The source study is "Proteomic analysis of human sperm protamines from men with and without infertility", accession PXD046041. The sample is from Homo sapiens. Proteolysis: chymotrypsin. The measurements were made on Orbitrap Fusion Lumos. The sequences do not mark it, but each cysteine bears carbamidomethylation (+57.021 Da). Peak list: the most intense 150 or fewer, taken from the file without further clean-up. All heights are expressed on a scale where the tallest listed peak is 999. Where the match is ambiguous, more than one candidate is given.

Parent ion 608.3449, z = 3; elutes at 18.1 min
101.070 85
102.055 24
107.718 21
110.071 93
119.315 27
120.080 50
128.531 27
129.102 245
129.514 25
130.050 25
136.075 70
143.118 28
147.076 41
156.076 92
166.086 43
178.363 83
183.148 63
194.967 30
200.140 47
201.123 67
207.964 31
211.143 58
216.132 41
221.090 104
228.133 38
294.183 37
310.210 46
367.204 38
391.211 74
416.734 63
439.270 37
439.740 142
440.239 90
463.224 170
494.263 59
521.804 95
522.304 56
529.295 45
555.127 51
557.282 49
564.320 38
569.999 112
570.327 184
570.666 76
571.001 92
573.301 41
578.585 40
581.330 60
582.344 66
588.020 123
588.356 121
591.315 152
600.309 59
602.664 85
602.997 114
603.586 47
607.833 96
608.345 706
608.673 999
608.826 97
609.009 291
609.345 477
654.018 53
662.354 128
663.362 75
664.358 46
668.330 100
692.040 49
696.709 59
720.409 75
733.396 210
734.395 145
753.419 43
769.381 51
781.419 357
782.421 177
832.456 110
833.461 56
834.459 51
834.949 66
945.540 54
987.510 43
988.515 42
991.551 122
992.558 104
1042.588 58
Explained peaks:
183.148  internal IP-CO
200.140  internal AK
201.123  a2
211.143  internal IP
216.132  internal KS
310.210  internal PIV
367.204  y7++
391.211  b7++
416.734  y8++
439.740  b8++
440.239  b8++ 13C
463.224  y4
521.804  y10++
522.304  y10++ 13C
569.999  y16+++
573.301  y5-H2O
581.330  b11++
591.315  y5
602.664  precursor-NH3+++
602.997  precursor-NH3+++ 13C
662.354  y6
663.362  y6 13C
668.330  b6
733.396  y7
734.395  y7 13C
753.419  a7
781.419  b7
782.421  b7 13C
832.456  y8
833.461  y8 13C
834.459  y8 13C2
945.540  y9
991.551  b9
992.558  b9 13C
1042.588  y10
Peptide matches:
1. DLRPDAIPIVAAKSSRN, 99%
PTMs: none | Error: +3.7 ppm | Matched intensity: 38% | Bonds covered: 9 of 16 | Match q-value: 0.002 | Measured neutral mass: 1822.013 Da